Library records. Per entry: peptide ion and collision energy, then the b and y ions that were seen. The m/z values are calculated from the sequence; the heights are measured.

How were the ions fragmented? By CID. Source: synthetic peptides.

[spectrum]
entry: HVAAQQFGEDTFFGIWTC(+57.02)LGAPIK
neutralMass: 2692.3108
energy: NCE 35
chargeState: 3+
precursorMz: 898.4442
#m/z rel_int annotation
254.1373 1 b5²⁺
308.1717 1 b3
357.2496 14 y3
428.2867 21 y4
430.2390 2 y8²⁺
484.7329 1 b9²⁺
485.3082 5 y5
507.2674 1 b5
523.2786 1 y9²⁺
542.2463 1 b10²⁺
579.8206 2 y10²⁺
592.7702 1 b11²⁺
598.3923 5 y6
608.3314 2 y11²⁺
635.3260 1 b6
666.3044 1 b12²⁺
681.8655 2 y12²⁺
739.8386 6 b13²⁺
755.3998 2 y13²⁺
758.4229 12 y7
768.3493 11 b14²⁺
782.3944 2 b7
805.9236 2 y14²⁺
824.8914 15 b15²⁺
839.4158 2 b8
859.4706 17 y8
863.4371 3 y15²⁺
917.9310 6 b16²⁺
927.9584 1 y16²⁺
956.4691 4 y17²⁺
968.4548 16 b17²⁺
968.4584 16 b9
1045.5499 15 y9
1048.4702 6 b18²⁺
1083.4854 3 b10
1105.0122 15 b19²⁺
1133.5229 71 b20²⁺
1158.0619 1 y20²⁺
1158.6340 6 y10
1169.0415 100 b21²⁺
1184.5331 1 b11
1193.5804 2 y21²⁺
1215.6554 6 y11
1217.5679 3 b22²⁺
1274.1099 57 b23²⁺
1278.6332 5 y23²⁺
1331.6014 4 b12
1362.7239 2 y12
1478.6699 1 b13
1509.7922 1 y13
1535.6914 2 b14
1648.7754 3 b15

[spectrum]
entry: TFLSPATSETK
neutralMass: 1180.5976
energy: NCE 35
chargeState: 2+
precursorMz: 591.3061
#m/z rel_int annotation
248.1605 3 y2
249.1234 54 b2
283.1450 1 y5²⁺
362.2074 24 b3
367.1900 4 y7²⁺
377.2031 1 y3
410.7060 1 y8²⁺
449.2395 26 b4
464.2351 5 y4
467.2480 6 y9²⁺
540.7822 3 y10²⁺
546.2922 1 b5
565.2828 2 y5
617.3293 1 b6
636.3199 1 y6
718.3770 2 b7
733.3727 67 y7
805.4091 1 b8
820.4047 74 y8
933.4888 100 y9
934.4517 39 b9
1035.4993 1 b10
1080.5571 1 y10

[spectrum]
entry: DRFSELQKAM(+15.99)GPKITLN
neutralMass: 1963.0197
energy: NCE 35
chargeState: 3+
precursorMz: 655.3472
#m/z rel_int annotation
210.1055 1 b3²⁺
246.1448 6 y2
272.1353 4 b2
318.1428 1 b5²⁺
343.2158 2 y6²⁺
347.1925 6 y3
374.6848 5 b6²⁺
419.2037 2 b3
438.7141 4 b7²⁺
445.2442 3 y8²⁺
460.2766 6 y4
480.7628 8 y9²⁺
506.2358 12 b4
538.2802 32 b9²⁺
544.8102 9 y10²⁺
588.3715 9 y5
608.8395 12 y11²⁺
611.7979 100 b10²⁺
635.2784 61 b5
640.3086 18 b11²⁺
665.3816 13 y12²⁺
685.4243 12 y6
688.8350 7 b12²⁺
742.4457 25 y7
748.3624 38 b6
752.8824 46 b13²⁺
773.4189 8 y14²⁺
809.4245 56 b14²⁺
846.9531 9 y15²⁺
859.9484 39 b15²⁺
876.4210 61 b7
889.4811 19 y8
916.4904 94 b16²⁺
960.5182 15 y9
1004.5160 15 b8
1075.5531 3 b9
1088.6133 3 y10
1216.6719 1 y11
1222.5885 1 b10
1279.6100 1 b11
1329.7559 1 y12
1376.6627 1 b12

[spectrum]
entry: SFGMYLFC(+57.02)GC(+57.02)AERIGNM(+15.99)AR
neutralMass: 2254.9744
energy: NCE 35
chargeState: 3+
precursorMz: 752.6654
#m/z rel_int annotation
235.1077 4 b2
246.1561 1 y2
254.1208 1 y4²⁺
292.1292 12 b3
339.1736 1 y6²⁺
393.1915 1 y3
417.2242 2 y7²⁺
423.1697 4 b4
481.7455 2 y8²⁺
507.2344 1 y4
517.2640 3 y9²⁺
564.2559 5 y5
586.2330 6 b5
597.2794 3 y10²⁺
625.7900 19 y11²⁺
677.3399 2 y6
699.3171 9 b6
705.8054 32 y12²⁺
779.3396 83 y13²⁺
790.3282 4 b13²⁺
835.8817 64 y14²⁺
846.3855 4 b7
875.3809 1 b15²⁺
917.4133 91 y15²⁺
932.4024 2 b16²⁺
962.4836 1 y8
982.9335 14 y16²⁺
1005.9201 6 b17²⁺
1006.4161 6 b8
1011.4443 100 y17²⁺
1033.5208 1 y9
1063.4376 1 b9
1084.9785 1 y18²⁺
1193.5514 1 y10
1223.4683 1 b10
1250.5729 1 y11
1294.5054 1 b11
1423.5480 1 b12
1670.7560 1 y14

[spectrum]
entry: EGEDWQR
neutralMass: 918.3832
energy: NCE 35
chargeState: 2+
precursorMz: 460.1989
#m/z rel_int annotation
175.1190 36 y1
187.0713 1 b2
303.1775 100 y2
316.1139 2 b3
367.1668 7 y5²⁺
431.1409 3 b4
489.2568 43 y3
604.2838 27 y4
617.2202 2 b5
733.3264 2 y5
745.2787 2 b6
790.3478 1 y6

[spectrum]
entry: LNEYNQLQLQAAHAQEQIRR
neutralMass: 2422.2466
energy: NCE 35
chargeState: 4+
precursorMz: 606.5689
#m/z rel_int annotation
175.1190 1 y1
222.6557 1 y3²⁺
228.1343 17 b2
234.4733 1 y5³⁺
277.1595 1 y6³⁺
286.6850 2 y4²⁺
300.8385 1 y7³⁺
331.2201 1 y2
346.5248 1 y8³⁺
351.2063 1 y5²⁺
357.1768 13 b3
370.2039 2 y9³⁺
393.8829 4 y10³⁺
415.2356 2 y6²⁺
436.5691 5 y11³⁺
444.3041 1 y3
450.7541 4 y7²⁺
474.2638 13 y12³⁺
516.9500 17 y13³⁺
519.2836 8 y8²⁺
520.2402 9 b4
554.8021 67 y9²⁺
572.3627 5 y4
590.3207 22 y10²⁺
597.3309 6 y15³⁺
634.2831 4 b5
635.3452 100 y16³⁺
654.3500 37 y11²⁺
689.6996 1 y17³⁺
701.4053 2 y5
710.8920 53 y12²⁺
732.7138 62 y18³⁺
750.3856 2 b19³⁺
762.3417 10 b6
762.3837 10 b13²⁺
770.7281 63 y19³⁺
774.9213 56 y13²⁺
829.4639 1 y6
831.4633 43 y14²⁺
861.9315 1 b15²⁺
875.4258 2 b7
895.4926 10 y15²⁺
900.5010 2 y7
926.4528 2 b16²⁺
952.5141 14 y16²⁺
990.4821 1 b17²⁺
1003.4843 2 b8
1034.0458 6 y17²⁺
1037.5599 1 y8
1098.5670 1 y18²⁺
1108.5970 1 y9
1116.5684 1 b9
1244.6270 1 b10
1386.7012 1 b12

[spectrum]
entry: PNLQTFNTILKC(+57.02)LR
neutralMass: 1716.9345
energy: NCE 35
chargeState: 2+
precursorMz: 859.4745
#m/z rel_int annotation
288.2030 7 y2
325.1870 20 b3
448.2337 52 y3
452.2758 1 y7²⁺
453.2456 23 b4
509.2973 5 y8²⁺
554.2933 8 b5
576.3286 60 y4
582.8315 5 y9²⁺
633.3553 9 y10²⁺
689.4127 76 y5
697.3846 27 y11²⁺
701.3617 13 b6
715.8766 8 b12²⁺
753.9267 92 y12²⁺
772.4187 12 b13²⁺
802.4968 60 y6
810.9481 48 y13²⁺
815.4046 56 b7
903.5444 39 y7
916.4523 7 b8
1017.5873 73 y8
1029.5364 9 b9
1142.6205 11 b10
1164.6558 79 y9
1265.7035 100 y10
1270.7155 14 b11
1393.7621 35 y11
1430.7461 5 b12
1506.8461 11 y12
1543.8301 9 b13
1620.8890 1 y13